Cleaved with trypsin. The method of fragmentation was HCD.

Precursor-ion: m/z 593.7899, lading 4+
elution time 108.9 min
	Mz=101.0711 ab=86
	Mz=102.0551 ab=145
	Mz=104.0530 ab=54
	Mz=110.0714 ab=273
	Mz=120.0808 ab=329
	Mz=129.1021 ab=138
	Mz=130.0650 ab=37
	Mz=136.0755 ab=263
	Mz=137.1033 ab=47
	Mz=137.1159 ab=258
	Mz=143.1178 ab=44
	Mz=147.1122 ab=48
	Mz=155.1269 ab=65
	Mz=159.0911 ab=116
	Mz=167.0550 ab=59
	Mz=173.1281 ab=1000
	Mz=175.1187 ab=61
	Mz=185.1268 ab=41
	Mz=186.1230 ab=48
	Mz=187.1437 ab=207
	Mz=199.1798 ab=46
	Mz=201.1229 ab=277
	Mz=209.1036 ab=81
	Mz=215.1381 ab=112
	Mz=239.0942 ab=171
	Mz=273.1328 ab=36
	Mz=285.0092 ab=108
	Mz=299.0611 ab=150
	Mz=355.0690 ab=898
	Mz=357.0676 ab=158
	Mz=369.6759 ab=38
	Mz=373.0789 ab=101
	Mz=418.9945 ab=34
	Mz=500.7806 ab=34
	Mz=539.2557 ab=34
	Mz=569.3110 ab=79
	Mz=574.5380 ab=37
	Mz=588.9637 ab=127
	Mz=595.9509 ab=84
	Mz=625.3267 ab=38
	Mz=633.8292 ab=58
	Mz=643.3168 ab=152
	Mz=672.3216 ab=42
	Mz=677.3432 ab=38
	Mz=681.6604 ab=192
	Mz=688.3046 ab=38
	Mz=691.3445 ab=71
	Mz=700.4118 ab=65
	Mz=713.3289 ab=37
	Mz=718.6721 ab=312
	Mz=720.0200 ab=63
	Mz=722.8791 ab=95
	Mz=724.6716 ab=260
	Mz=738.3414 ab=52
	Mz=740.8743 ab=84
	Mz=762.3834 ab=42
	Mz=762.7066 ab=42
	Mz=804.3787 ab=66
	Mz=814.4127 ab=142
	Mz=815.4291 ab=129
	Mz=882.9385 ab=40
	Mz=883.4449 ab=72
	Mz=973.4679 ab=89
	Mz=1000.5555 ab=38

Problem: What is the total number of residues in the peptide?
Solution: Peptide length = 20 residues.

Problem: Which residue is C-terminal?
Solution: Arginine, symbol R.

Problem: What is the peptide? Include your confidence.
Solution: SLEN(deam)YHFVDEHGKDQGINIR
Posterior probability: 85%
Alternatives: SLENYHFVDEHGKDQGINIR isolated at M+1 (15%)
Deamidation and a 13C precursor both add about 1 Da.

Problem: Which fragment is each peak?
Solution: 175.1187 [y1], 700.4118 [y6], 815.4291 [y7], 1000.5555 [y9], 500.7806 [y9^2], 569.3110 [y10^2], 633.8292 [y11^2], 691.3445 [y12^2], 740.8743 [y13^2], 814.4127 [y14^2], 882.9385 [y15^2], 588.9637 [y15^3], 643.3168 [y16^3], 681.6604 [y17^3], 724.6716 [y18^3], 201.1229 [b2], 625.3267 [y11-17^2], 173.1281 [a2], 186.1230 [int(GK)], 101.0711 [immonium Q], 102.0551 [immonium E], 110.0714 [immonium H], 120.0808 [immonium F], 136.0755 [immonium Y], 883.4449 [y15^2 M+1]